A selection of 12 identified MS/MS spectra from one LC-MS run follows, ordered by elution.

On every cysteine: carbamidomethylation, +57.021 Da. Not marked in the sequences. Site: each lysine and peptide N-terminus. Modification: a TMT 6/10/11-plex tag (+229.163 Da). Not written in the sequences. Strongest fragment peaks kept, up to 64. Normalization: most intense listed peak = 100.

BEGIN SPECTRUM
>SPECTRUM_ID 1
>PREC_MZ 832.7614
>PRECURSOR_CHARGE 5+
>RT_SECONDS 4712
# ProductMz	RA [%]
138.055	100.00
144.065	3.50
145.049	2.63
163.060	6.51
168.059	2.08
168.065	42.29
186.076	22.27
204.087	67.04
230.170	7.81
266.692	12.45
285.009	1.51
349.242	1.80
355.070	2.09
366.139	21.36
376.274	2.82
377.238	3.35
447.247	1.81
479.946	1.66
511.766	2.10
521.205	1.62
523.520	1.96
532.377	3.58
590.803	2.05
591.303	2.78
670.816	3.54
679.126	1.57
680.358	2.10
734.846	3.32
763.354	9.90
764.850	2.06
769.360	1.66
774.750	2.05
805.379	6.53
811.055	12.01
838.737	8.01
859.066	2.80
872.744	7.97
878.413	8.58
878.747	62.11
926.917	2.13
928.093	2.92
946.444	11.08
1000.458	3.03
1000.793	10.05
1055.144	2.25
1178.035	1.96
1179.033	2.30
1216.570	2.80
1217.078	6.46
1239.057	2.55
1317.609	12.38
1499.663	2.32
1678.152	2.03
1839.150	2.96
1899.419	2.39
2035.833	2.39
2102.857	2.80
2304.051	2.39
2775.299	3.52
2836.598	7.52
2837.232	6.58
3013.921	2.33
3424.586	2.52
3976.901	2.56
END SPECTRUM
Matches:
  FANNTEGQCGTCTNDRK plus an N-glycan near 1728 Da; its composition is open, taking the precursor as the M+1 isotope peak (confidence 90%)
Identified fragments: 138.06: ox HexNAc fragment, 204.09: ox HexNAc, 878.75: Y1+++, 168.07: ox HexNAc-2H2O, 186.08: ox HexNAc-H2O, 366.14: ox HexHexNAc, 266.69: y2++, 1317.61: Y1++, 811.06: Y0+++, 946.44: b7-NH3+, 1000.79: Y3+++ M+1, 763.35: y11++, 230.17: intact tag, 532.38: y2+, 670.82: y9++, 144.07: ox HexNAc fragment, 377.24: b1+, 734.85: y10++, 1000.46: Y3+++, 376.27: y1+, 591.30: y8++ M+1, 926.92: y14-NH3++, 511.77: y6++, 590.80: y8++, 349.24: a1+

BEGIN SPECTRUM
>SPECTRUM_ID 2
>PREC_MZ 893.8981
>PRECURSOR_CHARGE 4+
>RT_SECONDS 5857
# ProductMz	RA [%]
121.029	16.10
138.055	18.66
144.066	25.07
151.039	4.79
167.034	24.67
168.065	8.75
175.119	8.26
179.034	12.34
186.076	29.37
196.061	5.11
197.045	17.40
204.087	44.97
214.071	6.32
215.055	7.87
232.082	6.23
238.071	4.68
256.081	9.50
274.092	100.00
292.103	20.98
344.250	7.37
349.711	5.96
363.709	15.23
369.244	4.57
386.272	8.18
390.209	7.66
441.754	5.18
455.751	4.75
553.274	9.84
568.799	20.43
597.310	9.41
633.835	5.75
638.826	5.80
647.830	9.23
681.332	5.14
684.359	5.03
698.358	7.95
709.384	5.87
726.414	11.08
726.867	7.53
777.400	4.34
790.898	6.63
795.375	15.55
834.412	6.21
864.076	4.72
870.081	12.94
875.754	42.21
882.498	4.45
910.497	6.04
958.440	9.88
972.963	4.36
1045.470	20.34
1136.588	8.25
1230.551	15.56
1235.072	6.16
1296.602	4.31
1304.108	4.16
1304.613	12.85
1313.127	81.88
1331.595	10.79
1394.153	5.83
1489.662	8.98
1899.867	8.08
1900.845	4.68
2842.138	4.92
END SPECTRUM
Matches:
  RPGGEPSPEGTTGQSYNQYSQR plus O-linked sugar of composition HexNAc1Hex1NeuAc2 (+947.323 Da), site not determined (confidence 90%)
Identified fragments: 274.09: ox NeuAc-H2O, 1313.13: Y0++, 204.09: ox HexNAc, 875.75: Y0+++, 186.08: ox HexNAc-H2O, 144.07: ox HexNAc fragment, 292.10: ox NeuAc, 568.80: b9++, 1045.47: y8+, 138.06: ox HexNAc fragment, 1230.55: y10+, 795.38: y6+, 363.71: b5++, 726.41: b5+, 1331.60: y11+, 958.44: y7+, 553.27: y4+, 597.31: b10++, 647.83: b11++, 1489.66: y13+, 168.07: ox HexNAc-2H2O, 175.12: y1+, 1136.59: b9+, 386.27: b1+, 698.36: b12++, 390.21: y3+, 726.87: b13++, 790.90: b14++, 834.41: b15++, 910.50: b7+, 709.38: b5-NH3+, 638.83: b11-H2O++, 681.33: y5+, 455.75: b7++, 882.50: a7+, 972.96: b17++

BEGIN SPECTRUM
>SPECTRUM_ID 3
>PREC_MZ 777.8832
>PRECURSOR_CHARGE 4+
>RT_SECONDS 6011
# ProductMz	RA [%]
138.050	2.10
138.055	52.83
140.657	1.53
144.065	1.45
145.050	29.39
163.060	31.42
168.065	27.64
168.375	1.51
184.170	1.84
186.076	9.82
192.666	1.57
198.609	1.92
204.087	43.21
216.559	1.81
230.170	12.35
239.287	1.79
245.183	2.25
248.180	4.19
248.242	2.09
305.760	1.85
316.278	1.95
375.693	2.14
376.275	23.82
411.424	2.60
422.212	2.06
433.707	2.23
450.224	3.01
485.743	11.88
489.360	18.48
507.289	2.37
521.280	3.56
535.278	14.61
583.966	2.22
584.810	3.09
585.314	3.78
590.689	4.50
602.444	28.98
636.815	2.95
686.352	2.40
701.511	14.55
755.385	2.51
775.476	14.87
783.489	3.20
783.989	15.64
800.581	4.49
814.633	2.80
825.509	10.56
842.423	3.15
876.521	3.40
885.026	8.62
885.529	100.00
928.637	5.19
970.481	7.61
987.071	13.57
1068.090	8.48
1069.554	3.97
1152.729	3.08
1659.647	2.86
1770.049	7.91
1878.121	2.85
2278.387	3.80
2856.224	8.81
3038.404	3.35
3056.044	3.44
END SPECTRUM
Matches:
  AN[+1540.5285]HSGAVVLLK with an M+1 precursor (confidence 90%)
Molecular formula: C123[13C]8H221N19[15N]2O63; Explained intensity: 66%; Source protein: Integrin alpha-6 (ITGA6, P23229)
Identified fragments: 885.53: Y1++, 138.06: ox HexNAc fragment, 204.09: ox HexNAc, 602.44: y3+, 168.07: ox HexNAc-2H2O, 376.28: y1+, 489.36: y2+, 783.99: Y0++, 535.28: b3-NH3+, 701.51: y4+, 987.07: Y2++, 230.17: intact tag, 186.08: ox HexNAc-H2O, 1068.09: Y3++, 1770.05: Y1+, 928.64: y7+, 590.69: Y1+++, 800.58: y5+, 1152.73: y9+, 245.18: y2++, 375.69: b6-NH3++, 144.07: ox HexNAc fragment

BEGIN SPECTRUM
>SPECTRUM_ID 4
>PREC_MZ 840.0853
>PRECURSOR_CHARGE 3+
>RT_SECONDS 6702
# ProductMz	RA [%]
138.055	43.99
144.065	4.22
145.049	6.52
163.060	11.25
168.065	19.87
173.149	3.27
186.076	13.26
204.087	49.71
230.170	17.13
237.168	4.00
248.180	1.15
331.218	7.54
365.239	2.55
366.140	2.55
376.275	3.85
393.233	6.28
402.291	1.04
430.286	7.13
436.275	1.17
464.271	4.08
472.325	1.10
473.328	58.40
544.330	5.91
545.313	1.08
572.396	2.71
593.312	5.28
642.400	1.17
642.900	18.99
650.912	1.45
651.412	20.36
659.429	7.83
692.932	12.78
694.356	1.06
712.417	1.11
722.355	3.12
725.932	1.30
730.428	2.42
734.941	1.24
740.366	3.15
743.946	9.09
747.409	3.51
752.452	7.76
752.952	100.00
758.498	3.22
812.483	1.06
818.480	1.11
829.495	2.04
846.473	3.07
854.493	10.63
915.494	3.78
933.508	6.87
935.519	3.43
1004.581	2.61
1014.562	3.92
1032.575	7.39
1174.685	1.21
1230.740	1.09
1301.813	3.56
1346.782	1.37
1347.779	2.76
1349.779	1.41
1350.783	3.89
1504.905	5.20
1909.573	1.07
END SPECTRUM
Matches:
  TVN[+1216.4229]VSVPK (confidence 90%)
Molecular formula: C99[13C]8H182N14[15N]2O51; Explained intensity: 73%; Source protein: Lipid scramblase CLPTM1L (CLPTM1L, Q96KA5)
Identified fragments: 752.95: Y1++, 473.33: y2+, 204.09: ox HexNAc, 138.06: ox HexNAc fragment, 651.41: Y0++, 168.07: ox HexNAc-2H2O, 230.17: intact tag, 186.08: ox HexNAc-H2O, 854.49: Y2++, 659.43: y4+, 331.22: b1+, 430.29: b2+, 544.33: b3+, 1504.91: Y1+, 144.07: ox HexNAc fragment, 237.17: y2++, 376.28: y1+, 1301.81: Y0+, 935.52: Y3++, 758.50: y5+, 572.40: y3+, 366.14: ox HexHexNAc, 730.43: b5+, 829.50: b6+, 642.40: y4-NH3+, 712.42: b5-H2O+, 402.29: a2+

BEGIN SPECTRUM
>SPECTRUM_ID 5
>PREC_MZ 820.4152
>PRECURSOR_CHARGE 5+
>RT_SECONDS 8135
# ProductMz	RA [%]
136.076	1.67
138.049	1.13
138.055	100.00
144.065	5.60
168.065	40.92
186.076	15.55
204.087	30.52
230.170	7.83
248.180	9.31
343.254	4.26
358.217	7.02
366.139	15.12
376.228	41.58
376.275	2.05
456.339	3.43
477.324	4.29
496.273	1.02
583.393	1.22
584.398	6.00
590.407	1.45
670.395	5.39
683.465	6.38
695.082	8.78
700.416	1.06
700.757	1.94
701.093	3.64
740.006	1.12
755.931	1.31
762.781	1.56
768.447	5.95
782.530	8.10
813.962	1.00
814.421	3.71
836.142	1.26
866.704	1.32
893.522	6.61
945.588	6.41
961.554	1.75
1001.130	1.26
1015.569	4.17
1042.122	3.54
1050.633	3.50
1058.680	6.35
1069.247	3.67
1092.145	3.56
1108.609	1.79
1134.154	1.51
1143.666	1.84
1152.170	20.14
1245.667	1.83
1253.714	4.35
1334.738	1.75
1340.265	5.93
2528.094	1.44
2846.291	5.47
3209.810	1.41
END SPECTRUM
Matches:
  LLQVVYLHSNNITK with an N-glycan of about 1997 Da, composition not settled, taking the precursor as the M+1 isotope peak (confidence 90%)
Identified fragments: 138.06: ox HexNAc fragment, 168.07: ox HexNAc-2H2O, 204.09: ox HexNAc, 1152.17: Y1++, 186.08: ox HexNAc-H2O, 366.14: ox HexHexNAc, 782.53: b5+, 230.17: intact tag, 945.59: b6+, 683.47: b4+, 1058.68: b7+, 584.40: b3+, 768.45: Y1+++, 144.07: ox HexNAc fragment, 1253.71: Y2++, 477.32: y2+, 343.25: b1+, 701.09: Y0+++ M+1, 1050.63: Y0++, 456.34: b2+, 376.28: y1+, 700.76: Y0+++, 1334.74: Y3++, 136.08: imm(Y), 590.41: y3+, 755.93: b11++, 836.14: Y2+++, 813.96: y12-H2O++

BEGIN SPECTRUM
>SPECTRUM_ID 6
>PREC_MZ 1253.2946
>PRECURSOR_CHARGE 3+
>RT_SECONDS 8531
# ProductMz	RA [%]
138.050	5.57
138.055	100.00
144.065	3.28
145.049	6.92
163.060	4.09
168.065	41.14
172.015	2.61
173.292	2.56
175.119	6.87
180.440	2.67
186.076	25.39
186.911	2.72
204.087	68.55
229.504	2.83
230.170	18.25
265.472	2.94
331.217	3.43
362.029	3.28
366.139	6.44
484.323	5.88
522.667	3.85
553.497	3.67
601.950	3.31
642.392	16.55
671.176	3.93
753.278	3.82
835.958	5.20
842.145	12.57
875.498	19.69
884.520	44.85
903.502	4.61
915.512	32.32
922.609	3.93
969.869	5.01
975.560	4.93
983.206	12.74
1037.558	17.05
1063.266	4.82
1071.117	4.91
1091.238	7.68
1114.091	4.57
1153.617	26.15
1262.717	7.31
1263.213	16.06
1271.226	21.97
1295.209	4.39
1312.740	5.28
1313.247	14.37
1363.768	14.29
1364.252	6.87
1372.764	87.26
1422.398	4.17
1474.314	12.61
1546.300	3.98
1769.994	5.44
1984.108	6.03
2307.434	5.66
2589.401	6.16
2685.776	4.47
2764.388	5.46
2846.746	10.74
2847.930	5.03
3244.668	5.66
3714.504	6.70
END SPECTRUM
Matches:
  TN[+1216.4229]ITLVCKPGDLESAPVLR (confidence 90%)
Molecular formula: C152[13C]8H271N29[15N]2O68S; Explained intensity: 67%; Source protein: Cation-independent mannose-6-phosphate receptor (IGF2R, P11717)
Identified fragments: 138.06: ox HexNAc fragment, 1372.76: Y1++, 204.09: ox HexNAc, 884.52: y8+, 168.07: ox HexNAc-2H2O, 915.51: Y1+++, 1153.62: y11+, 186.08: ox HexNAc-H2O, 1271.23: Y0++, 230.17: intact tag, 642.39: y6+, 983.21: Y2+++, 1474.31: Y2++, 1091.24: Y4+++, 175.12: y1+, 366.14: ox HexHexNAc, 1984.11: y16+, 484.32: y4+, 835.96: y13++, 331.22: b1+, 144.07: ox HexNAc fragment

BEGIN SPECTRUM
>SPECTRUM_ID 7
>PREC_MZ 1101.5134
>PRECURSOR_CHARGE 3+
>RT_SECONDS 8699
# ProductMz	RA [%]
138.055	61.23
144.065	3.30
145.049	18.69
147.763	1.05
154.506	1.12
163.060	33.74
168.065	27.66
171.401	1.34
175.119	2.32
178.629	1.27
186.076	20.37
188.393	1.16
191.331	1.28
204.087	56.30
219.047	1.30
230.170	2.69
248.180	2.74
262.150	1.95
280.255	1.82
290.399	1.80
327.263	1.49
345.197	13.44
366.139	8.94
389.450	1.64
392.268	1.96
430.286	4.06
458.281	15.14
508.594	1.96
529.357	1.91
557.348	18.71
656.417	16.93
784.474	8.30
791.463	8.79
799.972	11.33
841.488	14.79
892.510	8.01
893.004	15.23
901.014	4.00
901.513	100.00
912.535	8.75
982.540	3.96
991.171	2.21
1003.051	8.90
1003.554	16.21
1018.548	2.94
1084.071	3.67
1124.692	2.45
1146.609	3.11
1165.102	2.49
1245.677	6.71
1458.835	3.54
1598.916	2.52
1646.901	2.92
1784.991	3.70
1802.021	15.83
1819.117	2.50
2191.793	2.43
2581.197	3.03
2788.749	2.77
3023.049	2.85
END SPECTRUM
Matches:
  DLVVQQLVN[+1702.5813]VSR with an M+1 precursor (confidence 90%)
Molecular formula: C131[13C]4H230N21[15N]O71; Explained intensity: 72%; Source protein: Metal transporter CNNM4 (CNNM4, Q6P4Q7)
Identified fragments: 901.51: Y1++, 138.06: ox HexNAc fragment, 204.09: ox HexNAc, 168.07: ox HexNAc-2H2O, 186.08: ox HexNAc-H2O, 557.35: b3+, 656.42: b4+, 1003.55: Y2++ M+1, 1802.02: Y1+, 458.28: b2+, 345.20: b1+, 799.97: Y0++, 366.14: ox HexHexNAc, 1003.05: Y2++, 912.54: b6+, 784.47: b5+, 430.29: a2+, 1084.07: Y3++, 144.07: ox HexNAc fragment, 230.17: intact tag, 1165.10: Y4++, 1124.69: b8+, 175.12: y1+, 262.15: y2+, 529.36: a3+

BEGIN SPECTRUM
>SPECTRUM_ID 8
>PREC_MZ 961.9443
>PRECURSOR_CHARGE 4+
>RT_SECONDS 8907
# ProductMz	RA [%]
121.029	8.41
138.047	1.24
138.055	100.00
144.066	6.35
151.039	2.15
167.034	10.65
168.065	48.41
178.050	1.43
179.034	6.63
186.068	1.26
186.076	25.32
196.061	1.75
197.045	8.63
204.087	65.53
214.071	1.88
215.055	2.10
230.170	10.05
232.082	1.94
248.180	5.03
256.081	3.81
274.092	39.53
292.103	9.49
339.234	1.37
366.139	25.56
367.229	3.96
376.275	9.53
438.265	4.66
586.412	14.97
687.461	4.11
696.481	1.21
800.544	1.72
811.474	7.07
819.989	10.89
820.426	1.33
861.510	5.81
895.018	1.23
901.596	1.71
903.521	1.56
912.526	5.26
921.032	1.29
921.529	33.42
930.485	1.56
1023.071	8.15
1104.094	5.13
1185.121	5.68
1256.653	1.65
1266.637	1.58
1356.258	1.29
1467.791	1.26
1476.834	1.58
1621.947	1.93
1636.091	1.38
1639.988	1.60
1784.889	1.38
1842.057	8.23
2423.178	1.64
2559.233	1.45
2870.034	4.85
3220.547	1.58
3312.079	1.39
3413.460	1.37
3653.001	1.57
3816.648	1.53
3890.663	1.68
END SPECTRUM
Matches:
  HAN[+2204.7724]WTLTPLK with an M+1 precursor (confidence 90%)
Molecular formula: C155[13C]8H261N23[15N]2O79; Explained intensity: 80%; Source protein: Serum paraoxonase/arylesterase 1 (PON1, P27169)
Identified fragments: 138.06: ox HexNAc fragment, 204.09: ox HexNAc, 168.07: ox HexNAc-2H2O, 274.09: ox NeuAc-H2O, 921.53: Y1++, 366.14: ox HexHexNAc, 186.08: ox HexNAc-H2O, 586.41: y3+, 819.99: Y0++, 230.17: intact tag, 376.28: y1+, 292.10: ox NeuAc, 1842.06: Y1+, 1023.07: Y2++, 144.07: ox HexNAc fragment, 1185.12: Y4++, 1104.09: Y3++, 438.27: b2+, 687.46: y4+, 367.23: b1+, 800.54: y5+, 901.60: y6+, 339.23: a1+

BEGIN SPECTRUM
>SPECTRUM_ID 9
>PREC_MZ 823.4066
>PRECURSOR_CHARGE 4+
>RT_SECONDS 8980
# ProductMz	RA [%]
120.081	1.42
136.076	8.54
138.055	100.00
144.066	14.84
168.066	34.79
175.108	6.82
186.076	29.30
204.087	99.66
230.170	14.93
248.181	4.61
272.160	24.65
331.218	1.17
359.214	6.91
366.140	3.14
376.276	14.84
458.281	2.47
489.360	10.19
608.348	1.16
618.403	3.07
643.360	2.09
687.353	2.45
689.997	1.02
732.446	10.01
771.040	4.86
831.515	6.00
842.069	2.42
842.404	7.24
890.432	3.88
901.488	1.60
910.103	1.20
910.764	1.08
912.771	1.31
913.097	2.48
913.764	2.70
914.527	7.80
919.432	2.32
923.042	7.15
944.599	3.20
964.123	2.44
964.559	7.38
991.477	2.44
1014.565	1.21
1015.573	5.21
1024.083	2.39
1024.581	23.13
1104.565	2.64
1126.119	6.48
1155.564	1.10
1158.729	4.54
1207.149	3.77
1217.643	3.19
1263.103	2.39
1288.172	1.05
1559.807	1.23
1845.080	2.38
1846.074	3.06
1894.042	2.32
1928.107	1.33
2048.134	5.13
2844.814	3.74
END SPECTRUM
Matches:
  EVNDTLLVNELK plus an N-glycan near 1445 Da; its composition is open, taking the precursor as the M+1 isotope peak (confidence 90%)
Identified fragments: 138.06: ox HexNAc fragment, 204.09: ox HexNAc, 168.07: ox HexNAc-2H2O, 186.08: ox HexNAc-H2O, 1024.58: Y1++, 230.17: intact tag, 144.07: ox HexNAc fragment, 376.28: y1+, 489.36: y2+, 732.45: y4+, 923.04: Y0++, 359.21: b1+, 1126.12: Y2++, 831.52: y5+, 1158.73: y8+, 1207.15: Y3++, 944.60: y6+, 366.14: ox HexHexNAc, 618.40: y3+, 1846.07: Y0+ M+1, 458.28: b2+, 687.35: b4+, 1845.08: Y0+, 901.49: b6+, 1014.57: b7+, 331.22: a1+, 1288.17: Y4++

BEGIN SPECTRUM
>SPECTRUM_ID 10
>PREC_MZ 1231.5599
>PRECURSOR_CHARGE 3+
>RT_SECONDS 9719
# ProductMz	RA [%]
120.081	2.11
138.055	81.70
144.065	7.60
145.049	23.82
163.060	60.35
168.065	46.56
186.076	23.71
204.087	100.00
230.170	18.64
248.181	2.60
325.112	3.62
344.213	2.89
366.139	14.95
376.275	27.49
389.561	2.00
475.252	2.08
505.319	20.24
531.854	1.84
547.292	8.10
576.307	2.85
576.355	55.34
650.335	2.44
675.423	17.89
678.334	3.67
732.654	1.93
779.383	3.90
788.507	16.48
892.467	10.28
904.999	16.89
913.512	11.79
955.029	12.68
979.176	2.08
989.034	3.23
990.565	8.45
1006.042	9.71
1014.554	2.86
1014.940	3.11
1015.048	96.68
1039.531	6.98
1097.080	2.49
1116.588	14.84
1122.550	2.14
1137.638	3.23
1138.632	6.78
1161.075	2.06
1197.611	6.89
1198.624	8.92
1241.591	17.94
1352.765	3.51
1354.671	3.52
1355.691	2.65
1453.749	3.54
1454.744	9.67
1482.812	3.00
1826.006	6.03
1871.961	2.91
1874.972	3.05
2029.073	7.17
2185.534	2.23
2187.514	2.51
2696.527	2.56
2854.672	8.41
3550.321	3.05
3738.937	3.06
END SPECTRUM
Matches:
  N[+1864.6342]MTLFSDLVAEK with an M+2 precursor (confidence 90%)
Molecular formula: C146[13C]8H254N18[15N]2O79S; Explained intensity: 69%; Source protein: Collagen alpha-2(VI) chain (COL6A2, P12110)
Identified fragments: 204.09: ox HexNAc, 1015.05: Y1++, 138.06: ox HexNAc fragment, 576.36: y3+, 168.07: ox HexNAc-2H2O, 376.28: y1+, 186.08: ox HexNAc-H2O, 505.32: y2+, 230.17: intact tag, 675.42: y4+, 788.51: y5+, 366.14: ox HexHexNAc, 1116.59: Y2++, 913.51: Y0++, 990.57: y7+, 144.07: ox HexNAc fragment, 2029.07: Y1+, 1197.61: Y3++, 1138.63: y8+ M+1, 1826.01: Y0+, 1137.64: y8+, 1482.81: y11+, 344.21: b1+, 576.31: b3+, 120.08: imm(F), 475.25: b2+

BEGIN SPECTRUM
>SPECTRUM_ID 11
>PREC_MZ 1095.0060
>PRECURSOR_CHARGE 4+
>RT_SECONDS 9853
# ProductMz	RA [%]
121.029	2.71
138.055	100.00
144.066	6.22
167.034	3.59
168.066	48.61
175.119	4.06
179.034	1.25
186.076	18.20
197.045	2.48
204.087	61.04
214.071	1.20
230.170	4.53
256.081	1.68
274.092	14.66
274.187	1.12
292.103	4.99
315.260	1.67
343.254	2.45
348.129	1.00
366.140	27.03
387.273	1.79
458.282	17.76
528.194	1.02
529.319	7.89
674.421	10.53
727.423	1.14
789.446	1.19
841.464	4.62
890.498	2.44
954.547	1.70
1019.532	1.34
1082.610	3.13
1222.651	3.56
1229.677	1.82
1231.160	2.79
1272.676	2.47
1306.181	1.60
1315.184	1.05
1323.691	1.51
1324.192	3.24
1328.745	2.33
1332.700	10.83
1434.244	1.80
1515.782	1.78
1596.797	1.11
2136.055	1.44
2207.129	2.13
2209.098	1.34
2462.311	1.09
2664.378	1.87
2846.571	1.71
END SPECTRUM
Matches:
  LDAPTNLQFVN[+1913.6770]ETDSTVLVR with an M+2 precursor (confidence 90%)
Molecular formula: C178[13C]4H297N32[15N]O89; Explained intensity: 91%; Source protein: Fibronectin (FN1, P02751)
Identified fragments: 138.06: ox HexNAc fragment, 204.09: ox HexNAc, 168.07: ox HexNAc-2H2O, 366.14: ox HexHexNAc, 186.08: ox HexNAc-H2O, 458.28: b2+, 274.09: ox NeuAc-H2O, 1332.70: Y1++, 674.42: y6+, 529.32: b3+, 144.07: ox HexNAc fragment, 292.10: ox NeuAc, 841.46: b6+, 230.17: intact tag, 175.12: y1+, 1082.61: b8+, 1231.16: Y0++, 343.25: b1+, 890.50: y8+, 1328.75: b10+, 2664.38: Y1+, 1229.68: b9+, 1434.24: Y2++, 387.27: y3+, 954.55: b7+, 315.26: a1+, 1019.53: y9+, 789.45: y7+, 727.42: b5+, 274.19: y2+, 528.19: ox Hex2HexNAc

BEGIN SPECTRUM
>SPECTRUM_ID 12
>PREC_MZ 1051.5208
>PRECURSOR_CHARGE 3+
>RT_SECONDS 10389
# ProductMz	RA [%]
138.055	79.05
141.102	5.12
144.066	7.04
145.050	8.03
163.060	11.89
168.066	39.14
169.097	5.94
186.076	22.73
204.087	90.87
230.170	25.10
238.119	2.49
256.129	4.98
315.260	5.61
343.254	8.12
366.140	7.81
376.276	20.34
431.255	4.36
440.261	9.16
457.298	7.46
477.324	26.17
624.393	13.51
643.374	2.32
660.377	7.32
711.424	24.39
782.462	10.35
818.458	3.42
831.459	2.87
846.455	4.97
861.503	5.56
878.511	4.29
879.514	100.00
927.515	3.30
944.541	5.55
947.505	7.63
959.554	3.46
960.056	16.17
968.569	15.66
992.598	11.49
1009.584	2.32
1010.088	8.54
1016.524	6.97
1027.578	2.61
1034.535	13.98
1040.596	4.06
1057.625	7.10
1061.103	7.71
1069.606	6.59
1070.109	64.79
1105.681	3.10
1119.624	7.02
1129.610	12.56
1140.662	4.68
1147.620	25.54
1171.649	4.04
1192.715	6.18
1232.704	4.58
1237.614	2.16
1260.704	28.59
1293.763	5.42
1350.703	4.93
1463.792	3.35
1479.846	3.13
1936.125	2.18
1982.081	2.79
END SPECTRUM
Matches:
  LN[+1216.4229]WTSLLPASFTK (confidence 90%)
Molecular formula: C132[13C]8H224N20[15N]2O58; Explained intensity: 76%; Source protein: Neutral cholesterol ester hydrolase 1 (NCEH1, Q6PIU2)
Identified fragments: 879.51: y6+, 204.09: ox HexNAc, 138.06: ox HexNAc fragment, 1070.11: Y1++, 168.07: ox HexNAc-2H2O, 477.32: y2+, 230.17: intact tag, 711.42: y4+, 186.08: ox HexNAc-H2O, 376.28: y1+, 968.57: Y0++, 624.39: y3+, 992.60: y7+, 782.46: y5+, 440.26: y6++, 343.25: b1+, 366.14: ox HexHexNAc, 457.30: b2+, 1057.63: b7+, 144.07: ox HexNAc fragment, 1192.72: y9+, 169.10: int PA, 315.26: a1+, 861.50: y6-H2O+, 944.54: b6+, 1293.76: y10+, 141.10: int PA-CO, 256.13: int PAS, 431.26: y6-H2O++, 1040.60: b7-NH3+, 1171.65: Y2++, 927.52: b6-NH3+, 1479.85: y11+, 1105.68: y8+, 831.46: b5+, 238.12: int PAS-H2O, 643.37: b3+, 1936.13: Y0+

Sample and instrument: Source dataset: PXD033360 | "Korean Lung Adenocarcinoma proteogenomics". The sample originates from Homo sapiens. Experimental condition: material: lung tissue; clinical group: never-smoker lung adenocarcinoma without EGFR or ALK alteration; extract: tryptic peptides, high-pH reversed-phase fraction, global proteome; fraction: 4. Protein cleavage by trypsin. Fragmentation was carried out by HCD, with Q Exactive as the instrument.